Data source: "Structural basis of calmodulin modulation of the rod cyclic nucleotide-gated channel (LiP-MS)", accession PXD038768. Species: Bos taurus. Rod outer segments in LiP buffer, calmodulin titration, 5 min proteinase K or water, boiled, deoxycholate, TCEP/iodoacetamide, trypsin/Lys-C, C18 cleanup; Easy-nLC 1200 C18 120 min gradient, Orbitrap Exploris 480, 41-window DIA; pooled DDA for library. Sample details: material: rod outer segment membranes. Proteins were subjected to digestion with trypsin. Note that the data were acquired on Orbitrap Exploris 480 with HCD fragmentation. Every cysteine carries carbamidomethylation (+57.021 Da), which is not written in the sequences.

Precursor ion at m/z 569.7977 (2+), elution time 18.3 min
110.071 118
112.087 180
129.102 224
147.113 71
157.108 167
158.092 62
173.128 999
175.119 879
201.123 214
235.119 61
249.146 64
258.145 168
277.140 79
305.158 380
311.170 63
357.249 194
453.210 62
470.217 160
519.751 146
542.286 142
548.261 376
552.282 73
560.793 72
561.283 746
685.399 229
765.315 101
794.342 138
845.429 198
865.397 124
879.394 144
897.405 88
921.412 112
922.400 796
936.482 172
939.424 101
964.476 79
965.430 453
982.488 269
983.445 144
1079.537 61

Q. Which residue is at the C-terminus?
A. The residue is arginine (R).

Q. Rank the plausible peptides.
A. {"RHCPLGGSVR": "99%"}

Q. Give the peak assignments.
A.
110.071,Imm-H
112.087,Imm-R-NH3
157.108,y1-H2O
158.092,y1-NH3
175.119,y1
277.140,b2-NH3
560.793,p-H2O++
561.283,p-NH3++
685.399,y7
845.429,y8
936.482,a9
964.476,b9
982.488,y9

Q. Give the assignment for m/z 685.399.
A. The ion observed at m/z 685.399 is y7. It represents the last 7 residues (PLGGSVR), charge 1+.

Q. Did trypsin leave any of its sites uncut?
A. missed=1; after R1.

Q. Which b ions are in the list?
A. b9.

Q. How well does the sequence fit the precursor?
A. Calculation gives m/z 569.7985, hence an error of -1.5 ppm.